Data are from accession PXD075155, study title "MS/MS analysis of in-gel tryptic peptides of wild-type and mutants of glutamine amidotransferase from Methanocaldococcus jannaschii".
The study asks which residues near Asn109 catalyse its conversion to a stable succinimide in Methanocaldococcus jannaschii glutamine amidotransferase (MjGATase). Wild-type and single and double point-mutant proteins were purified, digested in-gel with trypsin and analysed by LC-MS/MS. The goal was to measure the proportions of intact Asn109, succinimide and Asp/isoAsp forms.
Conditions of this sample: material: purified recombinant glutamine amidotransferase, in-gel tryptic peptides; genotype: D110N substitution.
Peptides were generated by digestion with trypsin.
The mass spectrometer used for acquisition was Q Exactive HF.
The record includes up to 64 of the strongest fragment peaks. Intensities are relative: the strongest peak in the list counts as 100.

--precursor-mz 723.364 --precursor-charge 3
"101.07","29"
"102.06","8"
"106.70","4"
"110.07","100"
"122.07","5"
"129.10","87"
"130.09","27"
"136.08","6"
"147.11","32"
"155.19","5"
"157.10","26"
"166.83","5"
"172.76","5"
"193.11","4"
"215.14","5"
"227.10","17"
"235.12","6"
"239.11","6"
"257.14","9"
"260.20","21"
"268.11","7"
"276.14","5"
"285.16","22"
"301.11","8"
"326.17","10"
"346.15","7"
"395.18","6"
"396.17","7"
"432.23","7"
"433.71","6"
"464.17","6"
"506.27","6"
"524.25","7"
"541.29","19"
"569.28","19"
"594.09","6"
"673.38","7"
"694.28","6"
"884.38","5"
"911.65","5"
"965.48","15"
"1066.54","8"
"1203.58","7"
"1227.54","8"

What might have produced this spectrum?
GVQFHPEVAHTEYGNEILK (very high, 99%)

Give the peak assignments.
ion	m/z
immonium H	110.07
a2+	129.10
y1+	147.11
immonium Q	101.07
y1-NH3+	130.09
b2+	157.10
b3+	285.16
y2+	260.20
b5+	569.28
a5+	541.29
int PE	227.10
b9+	965.48
int PEV	326.17
immonium E	102.06
int GNE	301.11
y9+	1066.54
b4+	432.23
y6+	673.38
b11+	1203.58
immonium Y	136.08
int EYGN	464.17
int HP	235.12
int HT	239.11
b5-H2O++	276.14

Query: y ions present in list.
y1, y2, y6 and y9.

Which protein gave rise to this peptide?
GMP synthase [glutamine-hydrolyzing] subunit A (guaAA, Q58970), residues 159 to 177.

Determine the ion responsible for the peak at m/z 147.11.
The m/z 147.11 peak is y1+, meaning the last residue (K), charge 1+.